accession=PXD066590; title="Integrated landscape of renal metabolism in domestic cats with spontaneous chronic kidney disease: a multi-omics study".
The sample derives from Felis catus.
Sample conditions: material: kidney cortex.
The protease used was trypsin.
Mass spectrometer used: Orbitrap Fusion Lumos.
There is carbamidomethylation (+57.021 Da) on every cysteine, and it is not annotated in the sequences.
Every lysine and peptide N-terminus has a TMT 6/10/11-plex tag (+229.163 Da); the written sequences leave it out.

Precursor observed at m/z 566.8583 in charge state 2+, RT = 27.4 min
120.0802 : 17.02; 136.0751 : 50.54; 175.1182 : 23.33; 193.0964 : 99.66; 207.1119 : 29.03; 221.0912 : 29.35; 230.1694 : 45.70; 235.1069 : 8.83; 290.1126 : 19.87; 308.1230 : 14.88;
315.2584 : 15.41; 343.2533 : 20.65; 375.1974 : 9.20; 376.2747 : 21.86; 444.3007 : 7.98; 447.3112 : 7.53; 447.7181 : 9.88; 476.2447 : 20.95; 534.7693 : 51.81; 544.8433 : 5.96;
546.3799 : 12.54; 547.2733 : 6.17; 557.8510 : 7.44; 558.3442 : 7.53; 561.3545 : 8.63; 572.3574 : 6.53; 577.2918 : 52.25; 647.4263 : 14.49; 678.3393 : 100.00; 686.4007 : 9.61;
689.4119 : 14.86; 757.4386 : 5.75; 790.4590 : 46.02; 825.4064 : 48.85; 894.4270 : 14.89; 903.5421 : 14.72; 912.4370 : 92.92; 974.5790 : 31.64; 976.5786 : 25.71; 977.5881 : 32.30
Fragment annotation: [(376.2747, "y1 +K"), (447.3112, "y2 +A"), (561.3545, "y3 +N"), (689.4119, "y5 +GA"), (790.4590, "y6 +T"), (343.2533, "b1 +I"), (444.3007, "b2 +T"), (572.3574, "b4 +GA"), (686.4007, "b5 +N"), (757.4386, "b6 +A"), (315.2584, "a1"), (557.8510, "prec-H2O²⁺"), (558.3442, "prec-NH3²⁺"), (230.1694, "cleaved tag")]
Call: ITGANAK
Estimated confidence: 99%
Lower-ranked matches: -
Cleavages seen: 5 of 6
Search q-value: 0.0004
Order not fixed by the main ion series: G3-A4